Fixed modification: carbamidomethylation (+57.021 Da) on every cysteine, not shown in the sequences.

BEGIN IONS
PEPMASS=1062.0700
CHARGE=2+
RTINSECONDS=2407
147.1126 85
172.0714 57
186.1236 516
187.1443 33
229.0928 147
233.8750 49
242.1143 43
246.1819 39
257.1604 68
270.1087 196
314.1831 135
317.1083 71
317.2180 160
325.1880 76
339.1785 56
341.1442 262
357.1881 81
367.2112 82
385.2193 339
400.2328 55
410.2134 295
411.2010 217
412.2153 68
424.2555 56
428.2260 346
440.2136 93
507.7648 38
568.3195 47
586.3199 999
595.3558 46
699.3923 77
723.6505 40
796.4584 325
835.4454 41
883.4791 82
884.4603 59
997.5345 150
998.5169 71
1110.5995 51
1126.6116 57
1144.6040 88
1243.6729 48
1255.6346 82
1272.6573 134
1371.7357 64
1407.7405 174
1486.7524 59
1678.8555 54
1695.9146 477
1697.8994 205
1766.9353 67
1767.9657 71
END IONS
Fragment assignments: [(147.1126, "y1 +K"), (246.1819, "y2 +V"), (317.2180, "y3 +A"), (586.3199, "y6 +PGD"), (796.4584, "y8 +PL"), (883.4791, "y9 +S"), (997.5345, "y10 +N"), (1144.6040, "y11 +F"), (1272.6573, "y12 +Q"), (1371.7357, "y13 +V"), (1695.9146, "y16 +PLN"), (1766.9353, "y17 +A"), (172.0714, "b2 +[Carbamyl]-GA"), (229.0928, "b3 +G"), (357.1881, "b4 +K"), (428.2260, "b5 +A"), (1126.6116, "b11"), (1255.6346, "y12-NH3"), (1678.8555, "y16-NH3"), (339.1785, "b4-H2O"), (410.2134, "b5-H2O"), (411.2010, "b5-NH3"), (400.2328, "a5"), (186.1236, "GK internal"), (257.1604, "AGK internal"), (270.1087, "PGD internal"), (325.1880, "PLN internal"), (341.1442, "PGDA internal"), (424.2555, "PLNV internal"), (440.2136, "PGDAV internal")]
Suggested sequence: [Carbamyl]-GAGKAPLNVQFNSPLPGDAVK (99%)
PTMs: carbamylation on the N-terminus | Elemental formula: C94H151N27O29 | Monoisotopic mass: 2122.1171 Da | Protein's organism: Homo sapiens

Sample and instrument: This one is from Homo sapiens. Proteins were digested with trypsin. The technique used to fragment the peptides was HCD.